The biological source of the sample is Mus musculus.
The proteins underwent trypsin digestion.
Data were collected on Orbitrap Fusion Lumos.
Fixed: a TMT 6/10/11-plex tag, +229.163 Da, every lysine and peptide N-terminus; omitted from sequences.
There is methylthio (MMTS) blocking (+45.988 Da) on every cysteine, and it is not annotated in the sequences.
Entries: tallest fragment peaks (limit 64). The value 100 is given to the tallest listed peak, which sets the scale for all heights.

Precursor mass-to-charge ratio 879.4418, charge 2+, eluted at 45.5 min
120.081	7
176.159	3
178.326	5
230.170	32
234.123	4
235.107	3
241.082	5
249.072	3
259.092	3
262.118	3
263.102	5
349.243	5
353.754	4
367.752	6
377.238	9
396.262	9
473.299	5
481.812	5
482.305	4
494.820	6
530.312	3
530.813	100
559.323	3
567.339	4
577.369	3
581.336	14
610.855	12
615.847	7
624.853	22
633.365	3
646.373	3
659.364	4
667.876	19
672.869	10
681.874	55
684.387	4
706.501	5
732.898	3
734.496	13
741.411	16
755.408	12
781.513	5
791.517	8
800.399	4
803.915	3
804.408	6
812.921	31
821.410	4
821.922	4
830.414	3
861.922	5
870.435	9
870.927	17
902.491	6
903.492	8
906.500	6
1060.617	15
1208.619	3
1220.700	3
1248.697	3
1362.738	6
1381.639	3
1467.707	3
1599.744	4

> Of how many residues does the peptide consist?
Peptide length = 12 residues.

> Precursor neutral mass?
1756.869 Da = 2 × (m/z − 1.00728).

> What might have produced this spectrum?
FKGPGDTSNFDD
Probability correct: 99%

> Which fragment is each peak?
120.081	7 F immonium
176.159	3 ?
178.326	5 ?
230.170	32 intact tag
234.123	4 int NF-CO
235.107	3 int FD-CO
241.082	5 ?
249.072	3 y2
259.092	3 ?
262.118	3 int NF
263.102	5 int FD
349.243	5 a1
353.754	4 ?
367.752	6 ?
377.238	9 b1
396.262	9 ?
473.299	5 ?
481.812	5 ?
482.305	4 ?
494.820	6 ?
530.312	3 ?
530.813	100 b6++
559.323	3 ?
567.339	4 ?
577.369	3 ?
581.336	14 b7++
610.855	12 ?
615.847	7 b8-H2O++
624.853	22 b8++
633.365	3 ?
646.373	3 ?
659.364	4 ?
667.876	19 ?
672.869	10 b9-H2O++
681.874	55 b9++
684.387	4 ?
706.501	5 a2
732.898	3 ?
734.496	13 b2
741.411	16 ?
755.408	12 b10++
781.513	5 ?
791.517	8 b3
800.399	4 ?
803.915	3 b11-H2O++
804.408	6 b11-NH3++
812.921	31 b11++
821.410	4 ?
821.922	4 ?
830.414	3 ?
861.922	5 ?
870.435	9 precursor-H2O++
870.927	17 precursor-NH3++
902.491	6 ?
903.492	8 ?
906.500	6 ?
1060.617	15 b6
1208.619	3 ?
1220.700	3 a8
1248.697	3 b8
1362.738	6 b9
1381.639	3 y11
1467.707	3 ?
1599.744	4 ?

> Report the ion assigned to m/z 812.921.
Ion: b11++. m/z: 812.921. Corresponds to the first 11 residues (FKGPGDTSNFD), charge 2+.